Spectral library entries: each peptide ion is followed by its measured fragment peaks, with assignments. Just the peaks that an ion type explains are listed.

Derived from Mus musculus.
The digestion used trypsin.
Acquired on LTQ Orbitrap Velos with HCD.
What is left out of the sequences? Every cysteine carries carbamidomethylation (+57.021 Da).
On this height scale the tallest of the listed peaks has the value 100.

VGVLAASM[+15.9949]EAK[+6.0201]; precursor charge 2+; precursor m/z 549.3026
129.103[31.7] (a2)
135.123[20.1] (y1-H2O)
153.133[18.3] (y1)
157.097[50.7] (b2)
224.171[18.6] (y2)
228.172[6.1] (a3)
256.166[90.7] (b3)
270.182[24.3] (int(GVL))
335.204[7.6] (y3-H2O)
341.218[21.4] (int(GVLA))
435.156[7.7] (int(ASM[+15.9949]E))
500.249[8.0] (y4)
523.282[20.4] (y5-CH4SO)
587.281[28.8] (y5)
594.319[42.3] (y6-CH4SO)
658.316[65.9] (y6)
665.356[82.3] (y7-CH4SO)
729.353[100.0] (y7)
778.443[55.3] (y8-CH4SO)
842.441[51.8] (y8)
934.533[20.5] (y10-CH4SO)
998.516[13.4] (y10)
Reliability: 0.99

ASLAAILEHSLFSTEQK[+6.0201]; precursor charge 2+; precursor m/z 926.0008
101.072[20.0] (imm(Q))
110.072[16.1] (imm(H))
120.081[26.8] (imm(F))
135.122[48.2] (y1-H2O)
136.106[16.1] (y1-NH3)
153.133[34.3] (y1)
159.076[14.8] (b2)
185.129[20.8] (int(LA))
201.123[18.3] (int(SL))
254.150[93.7] (b3-H2O)
256.166[31.7] (int(LAA))
263.181[38.5] (y2-H2O)
264.165[59.1] (y2-NH3)
272.161[69.1] (b3)
281.193[42.7] (y2)
315.204[19.7] (a4)
325.186[63.1] (b4-H2O)
343.198[89.3] (b4)
386.242[39.6] (a5)
392.225[30.2] (y3-H2O)
396.225[74.5] (b5-H2O)
410.234[15.8] (y3)
414.234[98.5] (b5)
499.321[8.5] (a6)
509.309[34.1] (b6-H2O)
511.279[25.2] (y4)
527.318[38.3] (b6)
541.784[14.5] (y9++)
580.304[20.8] (y5-H2O)
598.315[64.5] (y5)
719.387[14.5] (y12++)
727.375[8.7] (y6-H2O)
745.384[42.8] (y6)
754.904[14.9] (y13++)
790.424[19.0] (y14++)
840.460[8.1] (y7-H2O)
858.463[17.9] (y7)
906.500[24.2] (b9)
916.999[8.5] (prec-H2O++)
945.503[62.5] (y8)
975.532[15.6] (b10-H2O)
993.536[26.6] (b10)
1082.555[100.0] (y9)
1088.608[26.4] (b11-H2O)
1193.581[19.8] (y10-H2O)
1211.600[65.1] (y10)
1324.685[86.5] (y11)
1437.772[33.1] (y12)
Reliability: 0.99

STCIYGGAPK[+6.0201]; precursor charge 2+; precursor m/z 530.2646
133.043[55.0] (imm(C(cam)))
135.123[50.0] (y1-H2O)
136.076[39.7] (imm(Y))
136.106[15.7] (y1-NH3)
153.133[31.6] (y1)
161.092[35.7] (a2)
171.076[12.5] (b2-H2O)
189.087[31.0] (b2)
232.176[20.9] (y2-H2O)
250.186[100.0] (y2)
278.114[13.0] (int(YGG))
303.213[22.1] (y3-H2O)
331.106[28.0] (b3-H2O)
435.266[37.9] (y5)
598.331[78.2] (y6)
711.416[24.7] (y7)
871.444[20.7] (y8)
Reliability: 0.99

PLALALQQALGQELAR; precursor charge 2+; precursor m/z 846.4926
101.072[7.6] (imm(Q))
112.088[4.0] (imm(R-NH3))
175.120[24.8] (y1)
183.150[61.6] (a2)
185.129[15.5] (int(LA))
211.144[68.9] (b2)
242.150[4.8] (int(LQ))
246.157[4.7] (y2)
256.166[15.6] (int(ALA))
282.181[100.0] (b3)
359.239[7.1] (y3)
367.271[19.1] (a4)
369.247[4.3] (int(LALA))
395.265[27.6] (b4)
438.308[16.1] (a5)
466.302[41.8] (b5)
579.384[6.4] (b6)
616.344[6.7] (y5)
673.365[33.1] (y6)
786.441[19.6] (y7)
837.501[5.2] (prec-H2O++)
857.482[37.2] (y8)
968.523[6.9] (y9-NH3)
985.542[30.1] (y9)
1095.594[5.3] (y10-H2O)
1096.576[15.4] (y10-NH3)
1113.601[55.1] (y10)
1226.689[48.0] (y11)
1297.717[32.6] (y12)
1410.791[7.1] (y13)
1481.839[7.9] (y14)
Reliability: 0.99